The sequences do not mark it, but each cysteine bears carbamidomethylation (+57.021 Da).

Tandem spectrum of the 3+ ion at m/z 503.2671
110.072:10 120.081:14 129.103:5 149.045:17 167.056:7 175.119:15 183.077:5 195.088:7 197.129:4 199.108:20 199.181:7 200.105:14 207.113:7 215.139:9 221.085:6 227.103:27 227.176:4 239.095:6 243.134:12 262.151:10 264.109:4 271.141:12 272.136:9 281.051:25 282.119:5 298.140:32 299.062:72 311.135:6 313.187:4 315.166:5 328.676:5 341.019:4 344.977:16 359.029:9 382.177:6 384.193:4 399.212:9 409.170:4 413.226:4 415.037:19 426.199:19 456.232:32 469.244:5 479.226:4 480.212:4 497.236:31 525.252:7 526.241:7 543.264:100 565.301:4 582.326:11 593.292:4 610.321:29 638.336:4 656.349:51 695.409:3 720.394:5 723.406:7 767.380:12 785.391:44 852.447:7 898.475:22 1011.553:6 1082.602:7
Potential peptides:
1. PEAQALLEISGHSR	99%
Formula: C64H106N20O22 | Monoisotopic mass: 1506.7791 Da | Error: +0.3 ppm | Explained intensity: 73% | Backbone bonds with an ion: 12 of 13 | Taxon: Homo sapiens | Stretches of unproven order: P1-E2
Peak identities:
110.072,imm(H)
175.119,y1
195.088,GH internal
199.108,a2
199.181,LL-CO internal
200.105,AQ internal
215.139,LE-CO internal
227.103,b2
227.176,LL internal
243.134,LE internal
262.151,y2
264.109,SGH-H2O internal
271.141,AQA internal
272.136,y5++
282.119,SGH internal
298.140,b3
313.187,QAL internal
328.676,y6++
384.193,y7-H2O++
399.212,y3
409.170,b4-NH3
426.199,b4
456.232,y4
469.244,a5
479.226,b5-H2O
480.212,b5-NH3
497.236,b5
525.252,y5-H2O
526.241,y5-NH3
543.264,y5
582.326,a6
593.292,b6-NH3
610.321,b6
638.336,y6-H2O
656.349,y6
695.409,a7
723.406,b7
767.380,y7-H2O
785.391,y7
852.447,b8
898.475,y8
1011.553,y9
1082.602,y10

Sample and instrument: The sample was prepared from Homo sapiens. Fragment ions were generated by HCD.